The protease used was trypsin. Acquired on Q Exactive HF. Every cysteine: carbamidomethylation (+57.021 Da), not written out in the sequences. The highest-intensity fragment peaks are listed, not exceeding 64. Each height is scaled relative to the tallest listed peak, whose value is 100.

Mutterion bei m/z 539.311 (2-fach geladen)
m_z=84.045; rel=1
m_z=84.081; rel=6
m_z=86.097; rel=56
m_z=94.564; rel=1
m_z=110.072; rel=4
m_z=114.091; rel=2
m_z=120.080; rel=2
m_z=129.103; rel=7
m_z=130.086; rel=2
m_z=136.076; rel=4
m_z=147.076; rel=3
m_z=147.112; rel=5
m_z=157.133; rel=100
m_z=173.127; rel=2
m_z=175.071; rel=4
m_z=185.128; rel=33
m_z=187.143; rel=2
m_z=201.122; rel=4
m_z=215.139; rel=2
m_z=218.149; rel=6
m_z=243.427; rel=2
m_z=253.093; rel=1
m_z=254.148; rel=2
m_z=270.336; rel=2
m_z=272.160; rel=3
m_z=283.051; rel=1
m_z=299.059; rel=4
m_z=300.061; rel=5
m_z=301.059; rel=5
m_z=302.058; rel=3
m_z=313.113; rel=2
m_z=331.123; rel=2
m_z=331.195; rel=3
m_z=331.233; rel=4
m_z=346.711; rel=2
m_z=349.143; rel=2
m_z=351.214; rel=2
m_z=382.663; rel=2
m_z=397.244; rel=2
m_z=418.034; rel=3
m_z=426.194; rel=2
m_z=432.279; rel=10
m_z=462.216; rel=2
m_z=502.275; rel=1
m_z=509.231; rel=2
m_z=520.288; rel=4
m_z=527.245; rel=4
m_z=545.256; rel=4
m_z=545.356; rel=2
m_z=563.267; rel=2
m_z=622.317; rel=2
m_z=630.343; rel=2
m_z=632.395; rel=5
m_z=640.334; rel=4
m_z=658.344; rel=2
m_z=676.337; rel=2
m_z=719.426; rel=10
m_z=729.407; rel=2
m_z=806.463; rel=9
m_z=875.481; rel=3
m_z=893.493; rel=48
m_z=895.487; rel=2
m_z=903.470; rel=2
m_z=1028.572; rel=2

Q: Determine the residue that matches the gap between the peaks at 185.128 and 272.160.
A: Spacing 87.032 -> serine (S), residue mass 87.032.

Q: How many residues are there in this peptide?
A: 11 amino acid residues.

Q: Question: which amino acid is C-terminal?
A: Lysine [K].

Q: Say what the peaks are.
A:
- 147.11: y(1)
- 218.15: y(2)
- 331.23: y(3)
- 432.28: y(4)
- 545.36: y(5)
- 632.40: y(6)
- 719.43: y(7)
- 806.46: y(8)
- 893.49: y(9)
- 185.13: b(2)
- 272.16: b(3)
- 129.10: y(1)-18
- 130.09: y(1)-17
- 201.12: y(2)-17
- 351.21: y(7)-18(2+)
- 875.48: y(9)-18
- 254.15: b(3)-18
- 157.13: a(2)
- 147.08: internal SS-28
- 175.07: internal SS
- 187.14: internal IT-28
- 215.14: internal IT
- 84.08: Imm-K-17
- 86.10: Imm-L/I

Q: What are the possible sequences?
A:
  AISSSSITIAK, 99%